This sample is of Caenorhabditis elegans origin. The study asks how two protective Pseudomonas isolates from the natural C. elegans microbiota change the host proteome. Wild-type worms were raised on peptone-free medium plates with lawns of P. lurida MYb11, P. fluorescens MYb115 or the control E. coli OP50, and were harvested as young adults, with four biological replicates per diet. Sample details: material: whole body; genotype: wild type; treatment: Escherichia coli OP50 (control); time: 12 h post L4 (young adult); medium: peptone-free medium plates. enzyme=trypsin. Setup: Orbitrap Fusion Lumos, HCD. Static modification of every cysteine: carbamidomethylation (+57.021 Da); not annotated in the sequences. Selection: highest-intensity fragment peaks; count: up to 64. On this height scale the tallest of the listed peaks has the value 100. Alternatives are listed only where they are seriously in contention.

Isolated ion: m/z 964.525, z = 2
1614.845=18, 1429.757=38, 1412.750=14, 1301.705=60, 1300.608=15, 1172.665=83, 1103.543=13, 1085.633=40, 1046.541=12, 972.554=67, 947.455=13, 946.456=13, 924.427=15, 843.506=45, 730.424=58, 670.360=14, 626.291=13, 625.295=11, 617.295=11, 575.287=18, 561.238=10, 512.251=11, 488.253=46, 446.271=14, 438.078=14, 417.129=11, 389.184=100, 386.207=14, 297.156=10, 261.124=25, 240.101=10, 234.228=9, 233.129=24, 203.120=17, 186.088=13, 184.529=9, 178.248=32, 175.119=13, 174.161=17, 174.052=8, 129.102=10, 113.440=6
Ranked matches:
1. ISLGQQESIELGNLSALR (99%)
PTMs: none
Chemical formula: C82H142N24O29
Monoisotopic mass: 1927.0375 Da
Share of listed intensity explained: 48%
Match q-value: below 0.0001
Species: Caenorhabditis elegans
Observed mass: 1927.035 Da
Residues whose order the peaks leave open: I1-L3, G4-Q5, G12-L14, S15-L17
Peaks accounted for:
| m/z | ion |
|---|---|
| 175.119 | y1 |
| 186.088 | internal GQ |
| 386.207 | internal SLGQ |
| 446.271 | y4 |
| 730.424 | y7 |
| 843.506 | y8 |
| 972.554 | y9 |
| 1085.633 | y10 |
| 1172.665 | y11 |
| 1301.705 | y12 |
| 1412.750 | y13-NH3 |
| 1429.757 | y13 |
| 1614.845 | y15 |